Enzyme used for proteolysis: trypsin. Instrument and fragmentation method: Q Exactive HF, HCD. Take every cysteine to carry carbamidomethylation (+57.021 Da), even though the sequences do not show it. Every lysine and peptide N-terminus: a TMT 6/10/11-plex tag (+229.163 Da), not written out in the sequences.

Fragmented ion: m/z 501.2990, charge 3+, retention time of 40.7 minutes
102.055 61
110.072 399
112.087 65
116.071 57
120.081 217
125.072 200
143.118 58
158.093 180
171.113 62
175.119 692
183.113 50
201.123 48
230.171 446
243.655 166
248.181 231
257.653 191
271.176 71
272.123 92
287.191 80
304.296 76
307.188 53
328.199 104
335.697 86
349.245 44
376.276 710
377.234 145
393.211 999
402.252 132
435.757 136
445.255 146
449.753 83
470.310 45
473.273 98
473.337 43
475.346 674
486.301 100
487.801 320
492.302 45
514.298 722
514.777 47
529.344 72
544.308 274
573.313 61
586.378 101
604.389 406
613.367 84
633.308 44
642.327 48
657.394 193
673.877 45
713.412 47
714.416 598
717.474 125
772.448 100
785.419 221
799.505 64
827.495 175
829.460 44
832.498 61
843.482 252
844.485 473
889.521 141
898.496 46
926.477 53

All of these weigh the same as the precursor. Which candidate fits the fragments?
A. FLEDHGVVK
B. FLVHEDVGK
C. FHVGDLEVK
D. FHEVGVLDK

Which one? C, FHVGDLEVK. Looking at matched b and y ions, we get 3 for A, 2 for B, 16 for C and 7 for D.

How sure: 99%
Peak assignments:
102.055 → immonium E
110.072 → immonium H
120.081 → immonium F
230.171 → cleaved tag
257.653 → b2²⁺
272.123 → internal-VGD
307.188 → b3²⁺
335.697 → b4²⁺
349.245 → a1
376.276 → y1
377.234 → b1
393.211 → b5²⁺
449.753 → b6²⁺
475.346 → y2
486.301 → a2
514.298 → b2
586.378 → y3-H2O
604.389 → y3
613.367 → b3
717.474 → y4
785.419 → b5
832.498 → y5
889.521 → y6
898.496 → b6
Probable second peptide in the scan: GWALGIR, 2+, precursor 501.31. Ions: y1 175.119, b2 473.273, y5 529.344, b3 544.308, b4 657.394, b5 714.416, b6 827.495